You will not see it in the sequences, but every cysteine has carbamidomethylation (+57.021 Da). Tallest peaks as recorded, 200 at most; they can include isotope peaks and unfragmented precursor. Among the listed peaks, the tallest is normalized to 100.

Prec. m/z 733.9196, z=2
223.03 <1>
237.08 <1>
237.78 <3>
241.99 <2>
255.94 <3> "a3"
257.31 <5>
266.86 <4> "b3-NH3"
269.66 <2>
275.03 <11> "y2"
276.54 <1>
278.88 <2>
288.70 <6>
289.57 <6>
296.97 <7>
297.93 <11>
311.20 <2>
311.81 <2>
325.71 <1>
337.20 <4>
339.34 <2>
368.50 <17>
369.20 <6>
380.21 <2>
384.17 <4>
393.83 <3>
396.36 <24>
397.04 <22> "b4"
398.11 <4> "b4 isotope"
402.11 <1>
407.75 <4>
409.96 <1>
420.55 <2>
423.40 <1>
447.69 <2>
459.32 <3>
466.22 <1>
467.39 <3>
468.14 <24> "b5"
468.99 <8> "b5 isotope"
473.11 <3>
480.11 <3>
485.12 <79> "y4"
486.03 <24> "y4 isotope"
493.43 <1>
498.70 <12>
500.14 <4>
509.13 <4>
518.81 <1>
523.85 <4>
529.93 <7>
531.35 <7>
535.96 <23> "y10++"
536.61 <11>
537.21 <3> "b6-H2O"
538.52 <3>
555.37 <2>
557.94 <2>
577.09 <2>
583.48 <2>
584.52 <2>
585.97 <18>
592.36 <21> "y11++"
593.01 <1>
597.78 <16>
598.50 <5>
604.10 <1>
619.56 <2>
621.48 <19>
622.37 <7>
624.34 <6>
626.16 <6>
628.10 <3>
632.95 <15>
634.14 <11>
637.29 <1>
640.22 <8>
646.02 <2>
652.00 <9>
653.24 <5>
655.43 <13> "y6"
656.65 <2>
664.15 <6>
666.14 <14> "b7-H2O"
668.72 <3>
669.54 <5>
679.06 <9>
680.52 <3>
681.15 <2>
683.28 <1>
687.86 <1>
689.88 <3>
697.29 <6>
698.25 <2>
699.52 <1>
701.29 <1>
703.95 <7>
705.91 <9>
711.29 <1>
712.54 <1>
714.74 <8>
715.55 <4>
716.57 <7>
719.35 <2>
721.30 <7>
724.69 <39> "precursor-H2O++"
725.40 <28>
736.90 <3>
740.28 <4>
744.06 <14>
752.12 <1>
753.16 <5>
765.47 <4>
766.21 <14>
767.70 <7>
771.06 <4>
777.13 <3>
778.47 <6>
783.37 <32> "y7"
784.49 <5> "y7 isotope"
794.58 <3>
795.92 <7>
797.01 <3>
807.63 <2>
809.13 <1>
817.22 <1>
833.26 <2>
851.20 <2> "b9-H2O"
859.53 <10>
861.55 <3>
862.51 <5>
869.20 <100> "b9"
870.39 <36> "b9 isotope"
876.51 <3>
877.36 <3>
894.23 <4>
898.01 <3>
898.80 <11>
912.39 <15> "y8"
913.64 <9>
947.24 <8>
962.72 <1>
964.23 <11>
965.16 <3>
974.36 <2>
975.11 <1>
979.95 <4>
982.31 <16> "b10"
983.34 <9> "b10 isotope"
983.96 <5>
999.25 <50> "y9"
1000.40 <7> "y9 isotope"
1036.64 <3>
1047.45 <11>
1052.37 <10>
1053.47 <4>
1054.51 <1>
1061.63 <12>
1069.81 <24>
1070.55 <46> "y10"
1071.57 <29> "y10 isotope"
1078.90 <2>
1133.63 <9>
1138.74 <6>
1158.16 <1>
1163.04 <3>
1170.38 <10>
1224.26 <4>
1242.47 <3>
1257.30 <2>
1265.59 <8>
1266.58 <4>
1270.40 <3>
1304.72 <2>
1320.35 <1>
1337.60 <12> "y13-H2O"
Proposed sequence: [Gln->pyro-Glu]-QTAIASEQGLPIKK, probability 99%
Modifications: cyclisation to pyroglutamate on the N-terminus
Formula: C65H111N17O21
Calculated mass: 1465.8140 Da
Precursor error: +7.2 ppm
Explained intensity: 47%
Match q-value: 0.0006
Protein match: HAD superfamily hydrolase (TIGR01509 family)/HAD superfamily hydrolase (TIGR01549 family) (C8U37_101150, A0A2T5IR54)
Organism: Trichococcus patagoniensis

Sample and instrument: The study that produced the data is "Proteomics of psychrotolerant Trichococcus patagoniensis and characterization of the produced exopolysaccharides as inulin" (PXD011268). The sample analysed here came from Trichococcus patagoniensis. Experimental condition: strain: DSM 18806T; material: cells; treatment: growth at 30 °C; extract: French press lysate, in-gel tryptic digest; fraction: gel slice c. enzyme=trypsin. The spectra come from LTQ Orbitrap, and fragmentation was by CID. Expect fragment mass errors of up to 0.5 m/z.